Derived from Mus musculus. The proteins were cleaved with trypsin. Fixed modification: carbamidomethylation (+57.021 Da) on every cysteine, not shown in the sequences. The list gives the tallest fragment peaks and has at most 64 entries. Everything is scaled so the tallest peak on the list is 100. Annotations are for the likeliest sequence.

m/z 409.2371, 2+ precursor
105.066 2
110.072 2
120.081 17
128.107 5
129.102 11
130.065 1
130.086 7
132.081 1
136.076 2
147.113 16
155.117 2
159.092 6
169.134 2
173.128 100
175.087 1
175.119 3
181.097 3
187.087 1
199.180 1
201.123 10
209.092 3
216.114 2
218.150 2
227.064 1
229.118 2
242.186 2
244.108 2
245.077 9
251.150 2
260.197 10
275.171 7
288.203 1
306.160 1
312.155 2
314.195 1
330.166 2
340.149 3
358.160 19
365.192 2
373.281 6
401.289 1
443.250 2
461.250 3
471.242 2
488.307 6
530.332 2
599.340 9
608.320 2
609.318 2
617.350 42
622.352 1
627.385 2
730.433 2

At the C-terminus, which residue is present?
Lysine, i.e. K.

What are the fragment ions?
147.113 = y1+ | 260.197 = y2+ | 373.281 = y3+ | 488.307 = y4+ | 617.350 = y5+ | 730.433 = y6+ | 201.123 = b2+ | 330.166 = b3+ | 129.102 = y1-H2O+ | 130.086 = y1-NH3+ | 242.186 = y2-H2O+ | 599.340 = y5-H2O+ | 312.155 = b3-H2O+ | 173.128 = a2+ | 227.064 = int ED-H2O | 229.118 = int DL | 245.077 = int ED | 340.149 = int IED-H2O | 358.160 = int IED | 471.242 = int IEDL

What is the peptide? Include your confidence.
#1 SIEDLLK (prob. 98%)

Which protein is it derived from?
Multimerin-1 (Mmrn1, B2RPV6), residues 366 to 372; number of other genes with the same peptide: 10.

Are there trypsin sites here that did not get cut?
None.

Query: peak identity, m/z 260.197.
m/z 260.197, ion y2+, the last 2 residues (LK), charge 1+.